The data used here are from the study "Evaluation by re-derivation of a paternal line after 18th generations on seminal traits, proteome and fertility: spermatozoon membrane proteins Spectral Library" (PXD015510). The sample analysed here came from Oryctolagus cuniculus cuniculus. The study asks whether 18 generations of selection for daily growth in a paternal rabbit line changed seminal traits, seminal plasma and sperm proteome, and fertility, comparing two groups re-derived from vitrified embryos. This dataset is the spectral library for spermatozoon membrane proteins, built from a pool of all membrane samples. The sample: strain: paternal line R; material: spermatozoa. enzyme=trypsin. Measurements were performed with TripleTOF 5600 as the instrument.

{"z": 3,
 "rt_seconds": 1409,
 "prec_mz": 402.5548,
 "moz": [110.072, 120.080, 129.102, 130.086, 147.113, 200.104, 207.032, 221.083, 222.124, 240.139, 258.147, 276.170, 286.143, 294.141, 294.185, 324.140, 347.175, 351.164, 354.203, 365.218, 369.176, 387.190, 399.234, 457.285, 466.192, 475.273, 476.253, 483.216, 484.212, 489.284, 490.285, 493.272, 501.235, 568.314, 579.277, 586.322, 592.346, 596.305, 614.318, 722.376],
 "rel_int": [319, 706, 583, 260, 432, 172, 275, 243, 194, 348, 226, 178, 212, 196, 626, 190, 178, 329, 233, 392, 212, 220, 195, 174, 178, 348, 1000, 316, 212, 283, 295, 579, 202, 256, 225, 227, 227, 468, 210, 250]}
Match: EKENLVQAFK
Reliability: 0.99
Runners-up: none
Modifications: none
Precursor mass error: -2.2 ppm
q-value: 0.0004
Protein's organism: Oryctolagus cuniculus
Precursor neutral mass: 1204.643 Da
Residues the ladder does not order: E1-K2
Fragment matches: 120.080 -> immonium F, 129.102 -> y_1-H2O, 130.086 -> y_1-NH3, 147.113 -> y_1, 200.104 -> QA internal, 240.139 -> b_2-H2O, 258.147 -> b_2, 276.170 -> y_2-H2O, 294.185 -> y_2, 347.175 -> QAF internal, 365.218 -> y_3, 369.176 -> b_3-H2O, 387.190 -> b_3, 476.253 -> y_4-NH3, 483.216 -> b_4-H2O, 484.212 -> b_4-NH3, 493.272 -> y_4, 501.235 -> b_4, 586.322 -> a_5, 592.346 -> y_5, 596.305 -> b_5-H2O, 614.318 -> b_5